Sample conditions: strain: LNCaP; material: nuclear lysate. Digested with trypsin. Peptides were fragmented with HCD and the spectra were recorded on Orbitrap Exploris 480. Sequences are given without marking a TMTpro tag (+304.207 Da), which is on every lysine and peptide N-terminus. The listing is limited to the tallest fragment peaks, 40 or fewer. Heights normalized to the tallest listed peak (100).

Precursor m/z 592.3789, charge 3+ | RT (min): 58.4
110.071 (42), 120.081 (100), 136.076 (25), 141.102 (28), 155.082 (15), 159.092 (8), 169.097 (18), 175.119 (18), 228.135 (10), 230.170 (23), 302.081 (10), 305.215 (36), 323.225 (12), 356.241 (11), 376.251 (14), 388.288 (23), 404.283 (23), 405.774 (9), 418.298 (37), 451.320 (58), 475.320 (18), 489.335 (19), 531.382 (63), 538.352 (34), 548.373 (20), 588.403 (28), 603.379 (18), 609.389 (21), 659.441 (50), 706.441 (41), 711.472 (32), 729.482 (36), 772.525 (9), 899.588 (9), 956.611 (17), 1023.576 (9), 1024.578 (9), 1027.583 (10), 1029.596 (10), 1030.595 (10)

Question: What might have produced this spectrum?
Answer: {"LLPTVAGIPASK": 0.99}

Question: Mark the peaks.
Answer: y1 451.320, y2 538.352, y3 609.389, y4 706.441, b1 418.298, b2 531.382, b4 729.482, b6 899.588, b7 956.611, b4-H2O 711.472, internal-VAG 228.135, whole tag 305.215

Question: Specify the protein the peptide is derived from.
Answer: Lethal(3)malignant brain tumor-like protein 3 (L3MBTL3, Q96JM7), residues 693 to 704.

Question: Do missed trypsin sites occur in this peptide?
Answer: It has none.

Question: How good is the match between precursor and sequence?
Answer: A theoretical m/z of 592.3811 puts the error at -3.6 ppm.

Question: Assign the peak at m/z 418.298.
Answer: At m/z 418.298: b1, corresponding to the first residue (L), charge 1+.